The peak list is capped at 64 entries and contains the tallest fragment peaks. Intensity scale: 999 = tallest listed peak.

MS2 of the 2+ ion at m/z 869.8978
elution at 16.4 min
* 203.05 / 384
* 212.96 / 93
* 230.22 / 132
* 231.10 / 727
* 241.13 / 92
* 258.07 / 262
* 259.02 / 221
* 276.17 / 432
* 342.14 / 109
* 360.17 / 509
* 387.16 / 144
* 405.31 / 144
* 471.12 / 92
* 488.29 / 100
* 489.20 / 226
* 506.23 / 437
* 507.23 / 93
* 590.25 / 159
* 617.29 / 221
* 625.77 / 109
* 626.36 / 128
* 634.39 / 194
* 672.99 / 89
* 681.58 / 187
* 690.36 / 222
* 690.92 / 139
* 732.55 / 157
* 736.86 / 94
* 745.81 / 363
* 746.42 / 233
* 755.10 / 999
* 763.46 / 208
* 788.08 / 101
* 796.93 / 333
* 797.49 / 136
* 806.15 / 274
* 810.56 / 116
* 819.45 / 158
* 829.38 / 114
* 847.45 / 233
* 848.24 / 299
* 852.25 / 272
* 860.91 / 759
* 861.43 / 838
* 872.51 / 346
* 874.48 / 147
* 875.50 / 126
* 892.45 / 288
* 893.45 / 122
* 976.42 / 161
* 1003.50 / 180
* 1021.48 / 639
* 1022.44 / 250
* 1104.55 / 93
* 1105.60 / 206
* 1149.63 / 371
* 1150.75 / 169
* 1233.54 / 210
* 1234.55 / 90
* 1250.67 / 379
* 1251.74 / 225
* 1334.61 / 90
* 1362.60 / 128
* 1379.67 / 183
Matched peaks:
m/z 276.17: y2 +EK
m/z 405.31: y3 +E
m/z 506.23: y4 +T
m/z 634.39: y5 +K
m/z 763.46: y6 +E
m/z 892.45: y7 +E
m/z 1021.48: y8 +E
m/z 1149.63: y9 +K
m/z 1250.67: y10 +T
m/z 625.77: y10++
m/z 1379.67: y11 +E
m/z 755.10: y12++ +E
m/z 231.10: b2 +TE
m/z 360.17: b3 +E
m/z 489.20: b4 +E
m/z 590.25: b5 +T
m/z 847.45: b7 +KE
m/z 976.42: b8 +E
m/z 1105.60: b9 +E
m/z 1233.54: b10 +K
m/z 1334.61: b11 +T
m/z 796.93: b13++ +EE
m/z 387.16: y3-H2O
m/z 488.29: y4-H2O
m/z 746.42: y6-NH3
m/z 1003.50: y8-H2O
m/z 1362.60: y11-NH3
m/z 342.14: b3-H2O
m/z 471.12: b4-H2O
m/z 829.38: b7-H2O
m/z 203.05: a2
m/z 690.36: a6 or y11++
m/z 819.45: y13++ or a7
m/z 860.91: parent-H2O++
m/z 507.23: y4 isotope
m/z 893.45: y7 isotope
m/z 1022.44: y8 isotope
m/z 1150.75: y9 isotope
m/z 1234.55: b10 isotope
m/z 1251.74: y10 isotope
Assignment: TEEETKEEEKTEEK - 0.99
Modified residues: none | Molecular formula: C70H115N17O34 | Calculated mass: 1737.7792 Da | Mass error: +1.0 ppm | Explained intensity: 69% | Bonds covered: 12 of 13

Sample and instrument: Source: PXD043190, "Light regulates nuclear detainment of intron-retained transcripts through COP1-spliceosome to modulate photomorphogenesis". Source species: Arabidopsis thaliana. Conditions of this sample: genotype: DCS6 overexpression (YFP tag); treatment: immunoprecipitation bait DCS6 (YFP tag). Protein digestion was performed with trypsin. Instrument = Orbitrap Fusion; fragmentation = HCD. MS2 resolution: low (0.5 m/z tolerance).